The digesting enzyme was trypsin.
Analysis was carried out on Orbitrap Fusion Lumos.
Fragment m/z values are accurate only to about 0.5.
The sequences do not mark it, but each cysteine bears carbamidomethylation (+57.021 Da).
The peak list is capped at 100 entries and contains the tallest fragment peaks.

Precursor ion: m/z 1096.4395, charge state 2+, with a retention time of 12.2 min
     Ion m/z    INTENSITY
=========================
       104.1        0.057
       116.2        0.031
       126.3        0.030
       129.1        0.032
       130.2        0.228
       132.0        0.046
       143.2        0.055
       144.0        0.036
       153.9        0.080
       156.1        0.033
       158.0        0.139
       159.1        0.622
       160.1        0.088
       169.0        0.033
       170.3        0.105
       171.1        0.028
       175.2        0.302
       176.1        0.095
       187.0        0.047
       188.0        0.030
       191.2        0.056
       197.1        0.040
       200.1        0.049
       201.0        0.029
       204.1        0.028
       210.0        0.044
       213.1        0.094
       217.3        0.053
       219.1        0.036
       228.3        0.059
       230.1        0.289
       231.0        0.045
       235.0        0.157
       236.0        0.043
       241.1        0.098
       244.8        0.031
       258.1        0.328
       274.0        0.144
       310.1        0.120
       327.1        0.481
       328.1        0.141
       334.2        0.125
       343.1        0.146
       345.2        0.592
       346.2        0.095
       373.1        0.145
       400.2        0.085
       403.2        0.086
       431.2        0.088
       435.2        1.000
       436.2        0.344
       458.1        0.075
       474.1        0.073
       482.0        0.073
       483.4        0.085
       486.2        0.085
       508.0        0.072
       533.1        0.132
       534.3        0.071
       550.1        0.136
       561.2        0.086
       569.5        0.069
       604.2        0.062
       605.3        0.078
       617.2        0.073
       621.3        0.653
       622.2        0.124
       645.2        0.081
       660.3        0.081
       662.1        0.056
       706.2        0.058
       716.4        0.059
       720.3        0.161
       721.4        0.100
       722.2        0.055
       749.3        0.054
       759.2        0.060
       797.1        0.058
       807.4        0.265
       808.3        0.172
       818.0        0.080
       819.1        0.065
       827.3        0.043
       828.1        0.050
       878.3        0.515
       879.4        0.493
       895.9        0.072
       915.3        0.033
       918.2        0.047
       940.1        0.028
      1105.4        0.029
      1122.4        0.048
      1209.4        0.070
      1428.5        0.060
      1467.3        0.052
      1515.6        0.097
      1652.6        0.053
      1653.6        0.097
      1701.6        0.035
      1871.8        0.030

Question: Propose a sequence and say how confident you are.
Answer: WASMWSSM(ox)SEDASVADMER (99%)

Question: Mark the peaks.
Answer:
  104.1 imm. M
  158.0 y(1)-NH3
  175.2 y(1)
  230.1 a(2)
  241.1 b(2)-NH3
  258.1 b(2)
  327.1 b(3)-H2O
  345.2 b(3)
  435.2 y(3)
  436.2 y(3) iso1
  458.1 b(4)-H2O
  533.1 y(4)-NH3
  550.1 y(4)
  604.2 y(5)-NH3
  605.3 y(11)^2
  621.3 y(5)
  622.2 y(5) iso1
  645.2 b(5)-NH3
  720.3 y(6)
  749.3 b(6)
  807.4 y(7)
  878.3 y(8)
  1105.4 y(10)-NH3
  1122.4 y(10)
  1209.4 y(11)

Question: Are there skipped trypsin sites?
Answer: Count: 0.

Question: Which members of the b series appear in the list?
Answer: b2, b3 and b6.